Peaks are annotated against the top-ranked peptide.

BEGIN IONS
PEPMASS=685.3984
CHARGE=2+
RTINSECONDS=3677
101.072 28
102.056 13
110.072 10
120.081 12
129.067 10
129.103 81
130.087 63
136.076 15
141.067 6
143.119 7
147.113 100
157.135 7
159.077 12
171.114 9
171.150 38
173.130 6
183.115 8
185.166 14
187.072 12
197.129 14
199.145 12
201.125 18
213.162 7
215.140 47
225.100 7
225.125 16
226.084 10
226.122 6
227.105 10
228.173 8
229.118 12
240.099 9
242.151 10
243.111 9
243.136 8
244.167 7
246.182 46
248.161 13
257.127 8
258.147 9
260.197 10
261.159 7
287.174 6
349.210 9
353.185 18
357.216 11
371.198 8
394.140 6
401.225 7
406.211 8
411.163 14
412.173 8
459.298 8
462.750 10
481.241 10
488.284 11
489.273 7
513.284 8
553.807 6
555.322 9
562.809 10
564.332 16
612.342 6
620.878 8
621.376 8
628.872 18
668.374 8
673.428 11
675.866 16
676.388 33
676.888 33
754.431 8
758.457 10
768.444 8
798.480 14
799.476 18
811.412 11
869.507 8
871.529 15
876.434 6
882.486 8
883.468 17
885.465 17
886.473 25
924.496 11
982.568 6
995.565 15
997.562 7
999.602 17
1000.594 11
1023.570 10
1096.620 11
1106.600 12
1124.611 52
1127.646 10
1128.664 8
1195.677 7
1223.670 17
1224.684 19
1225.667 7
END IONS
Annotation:
ion	m/z
y1 +K	147.113
y2 +V	246.182
y4 +NE	489.273
y6 +RI	758.457
y7 +I	871.529
y8 +Q	999.602
y9 +Q	1127.646
y9++	564.332
y10++ +L	620.878
b2 +EL	243.136
b3 +Q	371.198
b5 +QI	612.342
b6 +R	768.444
b8 +IN	995.565
b9 +E	1124.611
b9++	562.809
b10 +V	1223.670
y1-H2O	129.103
y1-NH3	130.087
y2-H2O	228.173
y3-H2O	357.216
y8-NH3	982.568
y9-H2O++	555.322
b2-H2O	225.125
b3-H2O	353.185
b4-H2O	481.241
b9-H2O	1106.600
b9-H2O++	553.807
a1	102.056
a2	215.140
a9	1096.620
precursor-H2O++	676.388
precursor-NH3++	676.888
internal EV-CO	201.125
internal EV	229.118
internal LQ	242.151
internal QQ	257.127
internal RINE	513.284
Q immonium	101.072
y10++ iso1	621.376
b10 iso1	1224.684
Candidate sequences:
1) ELQQIRINEVK | 99%
Mods: none; Formula: C59H104N18O19; Monoisotopic mass: 1368.7725 Da; Precursor mass error: +7.1 ppm; Bond coverage: 10 of 10; Protein match: Twinfilin-2 (TWF2, Q6IBS0); Position in protein: 153-163; Taxon: Homo sapiens; Precursor neutral mass: 1368.782 Da; Order not fixed by the main ion series: none

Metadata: The biological material was derived from Homo sapiens. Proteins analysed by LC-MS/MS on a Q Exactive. The sample: method: Q Exactive, LC-MS/MS. The sample was digested using trypsin. Fragmentation was done with HCD.